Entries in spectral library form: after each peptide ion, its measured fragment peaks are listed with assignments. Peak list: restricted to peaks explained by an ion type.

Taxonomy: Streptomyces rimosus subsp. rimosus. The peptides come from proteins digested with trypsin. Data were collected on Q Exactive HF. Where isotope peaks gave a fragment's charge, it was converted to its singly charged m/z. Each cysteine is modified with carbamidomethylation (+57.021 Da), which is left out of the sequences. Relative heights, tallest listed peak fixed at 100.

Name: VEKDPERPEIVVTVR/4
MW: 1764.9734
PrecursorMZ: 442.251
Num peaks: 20
70.07 41 imm P
72.08 100 imm V
74.06 4 imm T
84.05 5 imm E-H2O
84.08 24 imm K-NH3
86.10 47 imm L/I
102.06 5 imm E
112.09 9 imm R-NH3
158.09 5 y1-NH3
175.12 35 y1
201.12 15 a2
213.09 2 internal DP
227.10 2 internal PE
229.12 5 b2
274.19 3 y2
375.24 9 y3
474.31 9 y4
609.30 3 internal PERPE
647.88 3 y11++
1080.54 5 b9
Chance of being right: 0.99